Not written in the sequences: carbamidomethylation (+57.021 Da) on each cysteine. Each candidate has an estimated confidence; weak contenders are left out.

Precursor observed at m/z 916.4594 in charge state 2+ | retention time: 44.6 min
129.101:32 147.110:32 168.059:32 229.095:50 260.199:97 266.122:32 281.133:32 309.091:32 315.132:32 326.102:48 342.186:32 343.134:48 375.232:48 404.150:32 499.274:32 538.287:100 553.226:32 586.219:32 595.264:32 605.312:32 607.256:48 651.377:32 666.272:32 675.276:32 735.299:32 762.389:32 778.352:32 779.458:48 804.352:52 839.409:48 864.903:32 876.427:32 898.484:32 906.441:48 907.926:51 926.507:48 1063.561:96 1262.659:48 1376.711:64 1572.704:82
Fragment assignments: y1 147.11 | y2 260.20 | y4 538.29 | y5 651.38 | y7 926.51 | y8 1063.56 | y10 1262.66 | y11 1376.71 | b2 229.10 | b3 343.13 | b13 1572.70 | y6-NH3 762.39 | b5-NH3 553.23 | b13-NH3++ 778.35
Call: NNNLNAQHFQIYDLK
Confidence: firm, 99%
Runners-up: none found
Calculated monoisotopic mass: 1830.9013 Da
Matched intensity: 45%
Stretches of unproven order: A6-Q7, F9-Q10, Y12-D13

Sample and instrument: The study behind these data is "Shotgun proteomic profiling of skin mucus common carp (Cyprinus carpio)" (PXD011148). The sample is from Cyprinus carpio. Sample conditions: material: skin mucus; treatment: Ichthyophthirius multifiliis exposure by cohabitation; time: 9 days post-exposure; group: exposed 9 days. Protein cleavage by trypsin. The peptides were measured on TripleTOF 5600.